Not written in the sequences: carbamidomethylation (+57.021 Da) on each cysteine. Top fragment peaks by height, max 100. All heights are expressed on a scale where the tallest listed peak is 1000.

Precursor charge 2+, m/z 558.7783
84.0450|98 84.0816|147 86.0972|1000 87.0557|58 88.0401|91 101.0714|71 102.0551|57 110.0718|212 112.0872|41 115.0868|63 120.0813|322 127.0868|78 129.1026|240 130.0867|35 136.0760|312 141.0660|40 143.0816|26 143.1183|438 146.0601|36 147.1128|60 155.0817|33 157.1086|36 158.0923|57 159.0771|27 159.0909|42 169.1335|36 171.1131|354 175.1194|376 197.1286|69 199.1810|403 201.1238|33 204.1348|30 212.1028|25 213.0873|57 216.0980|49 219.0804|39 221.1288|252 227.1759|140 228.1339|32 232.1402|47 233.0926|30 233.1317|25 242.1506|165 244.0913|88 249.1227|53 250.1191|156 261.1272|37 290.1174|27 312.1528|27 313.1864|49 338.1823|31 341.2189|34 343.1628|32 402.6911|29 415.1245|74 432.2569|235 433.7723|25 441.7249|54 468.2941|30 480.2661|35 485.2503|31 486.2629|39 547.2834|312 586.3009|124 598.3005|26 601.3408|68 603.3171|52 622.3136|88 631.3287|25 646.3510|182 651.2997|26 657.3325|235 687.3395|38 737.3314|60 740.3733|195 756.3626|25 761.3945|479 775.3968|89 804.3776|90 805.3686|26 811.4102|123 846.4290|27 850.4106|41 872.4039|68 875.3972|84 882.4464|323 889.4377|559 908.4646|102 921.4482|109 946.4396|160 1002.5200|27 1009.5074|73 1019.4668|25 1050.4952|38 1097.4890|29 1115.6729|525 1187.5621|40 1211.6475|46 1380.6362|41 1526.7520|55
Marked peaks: 175.1194 -> y1, 338.1823 -> y2, 485.2503 -> y3, 586.3009 -> y4, 657.3325 -> y5, 804.3776 -> y6, 402.6911 -> y6(2+), 875.3972 -> y7, 946.4396 -> y8, 171.1131 -> b2, 242.1506 -> b3, 313.1864 -> b4, 157.1086 -> y1-18, 158.0923 -> y1-17, 740.3733 -> y6-64, 811.4102 -> y7-64, 882.4464 -> y8-64, 143.1183 -> a2, 290.1174 -> int AAM[Oxidation], 112.0872 -> immonium R-17, 120.0813 -> immonium F, 136.0760 -> immonium Y
Sequence: AVAAM[Oxidation]ATFYR
Posterior probability: 99%
Mods: oxidation on M5 | Chemical formula: C50H77N13O14S | Precursor error: -1.2 ppm | Backbone bonds with an ion: 8 of 9 | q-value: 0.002 | Order taken from the database: A1-V2

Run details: Organism of origin: Enterobacter cloacae. Experimental condition: strain: ATCC 23355; material: cell lysate; extract: streptavidin enrichment of click-labelled proteins. The peptides result from digestion with trypsin. Acquisition instrument: Q Exactive Plus. Fragment peaks have been charge-reduced to 1+ wherever their charge could be determined.